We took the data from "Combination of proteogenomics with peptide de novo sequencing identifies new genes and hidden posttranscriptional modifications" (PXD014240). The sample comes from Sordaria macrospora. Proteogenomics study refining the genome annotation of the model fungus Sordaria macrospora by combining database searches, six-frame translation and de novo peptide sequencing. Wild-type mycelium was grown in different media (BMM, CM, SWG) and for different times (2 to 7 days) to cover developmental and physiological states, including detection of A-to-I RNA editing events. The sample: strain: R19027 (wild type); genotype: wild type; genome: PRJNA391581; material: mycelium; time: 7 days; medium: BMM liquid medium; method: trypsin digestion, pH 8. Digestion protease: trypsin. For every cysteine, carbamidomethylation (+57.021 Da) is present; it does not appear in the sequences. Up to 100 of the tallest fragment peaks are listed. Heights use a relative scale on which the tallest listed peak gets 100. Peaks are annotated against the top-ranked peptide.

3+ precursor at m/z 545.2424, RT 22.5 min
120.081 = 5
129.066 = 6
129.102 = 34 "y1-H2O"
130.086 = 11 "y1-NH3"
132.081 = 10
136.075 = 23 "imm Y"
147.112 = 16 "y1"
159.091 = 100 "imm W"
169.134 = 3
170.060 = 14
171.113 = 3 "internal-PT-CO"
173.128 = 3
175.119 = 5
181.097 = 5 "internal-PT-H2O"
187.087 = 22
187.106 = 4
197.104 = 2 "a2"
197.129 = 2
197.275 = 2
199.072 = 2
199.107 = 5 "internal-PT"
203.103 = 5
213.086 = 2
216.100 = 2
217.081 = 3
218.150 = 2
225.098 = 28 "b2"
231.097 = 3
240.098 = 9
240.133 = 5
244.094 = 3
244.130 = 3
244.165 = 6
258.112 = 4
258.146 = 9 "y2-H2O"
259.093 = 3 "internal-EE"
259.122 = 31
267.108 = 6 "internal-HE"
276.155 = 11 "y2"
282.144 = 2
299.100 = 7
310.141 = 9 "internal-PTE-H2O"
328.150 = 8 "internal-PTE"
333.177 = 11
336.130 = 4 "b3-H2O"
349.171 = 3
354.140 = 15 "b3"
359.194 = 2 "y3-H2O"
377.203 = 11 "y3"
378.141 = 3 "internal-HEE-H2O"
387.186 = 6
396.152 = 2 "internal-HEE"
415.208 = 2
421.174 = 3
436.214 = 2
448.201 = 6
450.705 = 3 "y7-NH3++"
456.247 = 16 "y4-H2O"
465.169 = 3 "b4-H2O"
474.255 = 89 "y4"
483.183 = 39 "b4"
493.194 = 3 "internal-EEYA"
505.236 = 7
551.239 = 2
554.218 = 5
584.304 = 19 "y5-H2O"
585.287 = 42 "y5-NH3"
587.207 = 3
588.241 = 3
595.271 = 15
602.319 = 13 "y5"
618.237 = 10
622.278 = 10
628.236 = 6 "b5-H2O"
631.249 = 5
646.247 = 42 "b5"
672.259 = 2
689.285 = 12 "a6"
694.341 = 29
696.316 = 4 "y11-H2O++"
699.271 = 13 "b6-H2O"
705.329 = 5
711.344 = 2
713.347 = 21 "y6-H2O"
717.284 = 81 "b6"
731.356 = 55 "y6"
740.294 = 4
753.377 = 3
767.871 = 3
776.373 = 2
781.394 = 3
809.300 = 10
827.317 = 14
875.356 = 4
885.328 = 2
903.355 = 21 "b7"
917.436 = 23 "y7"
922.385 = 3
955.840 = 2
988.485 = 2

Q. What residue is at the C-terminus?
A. Lysine, written K.

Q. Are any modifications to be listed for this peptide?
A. None.

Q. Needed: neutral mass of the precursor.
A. 1632.705 Da, which is the difference m/z − 1.00728 multiplied by 3.

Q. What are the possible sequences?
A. SHEEYAWEQPTEK
Confidence: 99%
Looks chimeric with: TEEHENSIVFDGEK [z=3] - b2 231.10, y3 333.18, y4 448.20, y5 595.27, y6 694.34, b7 827.32